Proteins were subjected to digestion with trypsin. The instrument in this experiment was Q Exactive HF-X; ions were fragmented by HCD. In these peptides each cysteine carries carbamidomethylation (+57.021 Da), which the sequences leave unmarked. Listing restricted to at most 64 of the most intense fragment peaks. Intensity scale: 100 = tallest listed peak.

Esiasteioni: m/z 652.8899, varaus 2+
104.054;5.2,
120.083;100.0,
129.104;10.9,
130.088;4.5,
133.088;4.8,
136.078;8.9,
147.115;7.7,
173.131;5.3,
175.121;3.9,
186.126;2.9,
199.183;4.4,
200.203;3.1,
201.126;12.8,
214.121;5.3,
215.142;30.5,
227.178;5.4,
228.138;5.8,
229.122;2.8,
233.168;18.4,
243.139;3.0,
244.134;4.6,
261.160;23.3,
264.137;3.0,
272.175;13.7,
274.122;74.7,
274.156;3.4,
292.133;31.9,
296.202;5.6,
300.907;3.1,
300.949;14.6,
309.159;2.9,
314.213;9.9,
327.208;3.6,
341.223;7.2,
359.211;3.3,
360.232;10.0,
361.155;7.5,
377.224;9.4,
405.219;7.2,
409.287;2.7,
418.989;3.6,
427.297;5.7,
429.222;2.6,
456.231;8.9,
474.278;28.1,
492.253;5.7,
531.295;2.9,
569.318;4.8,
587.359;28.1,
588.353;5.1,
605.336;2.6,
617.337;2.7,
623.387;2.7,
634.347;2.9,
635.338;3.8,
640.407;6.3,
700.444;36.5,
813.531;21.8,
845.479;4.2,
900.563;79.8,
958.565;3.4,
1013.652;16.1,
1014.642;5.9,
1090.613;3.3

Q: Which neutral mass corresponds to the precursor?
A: The calculation (m/z − 1.00728) × 2 returns 1303.765 Da.

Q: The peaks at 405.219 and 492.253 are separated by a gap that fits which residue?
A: The gap amounts to 87.034; the matching residue is serine (S) at residue mass 87.032.

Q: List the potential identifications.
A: GSFISILLNVNK
Posterior probability: 99%
Next best: none found

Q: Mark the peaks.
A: {"immonium F": 120.083, "y1-18": 129.104, "y1-17": 130.088, "y1": 147.115, "internal IS-28": 173.131, "internal NV-28": 186.126, "internal IL-28": 199.183, "internal IS": 201.126, "internal NV": 214.121, "internal IL": 227.178, "internal LN": 228.138, "y2-17": 244.134, "y2": 261.160, "a3": 264.137, "b3-18": 274.122, "b3": 292.133, "internal ISI-18": 296.202, "internal ISI": 314.213, "internal LNV": 327.208, "internal LLN": 341.223, "y3": 360.232, "a4": 377.224, "b4": 405.219, "internal ISIL": 427.297, "y4": 474.278, "b5": 492.253, "y5": 587.359, "b6": 605.336, "y6": 700.444, "y7": 813.531, "y8": 900.563, "y9": 1013.652}

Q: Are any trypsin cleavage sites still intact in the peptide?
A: No missed cleavages.

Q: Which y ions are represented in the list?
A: y1, y2, y3, y4, y5, y6, y7, y8 and y9.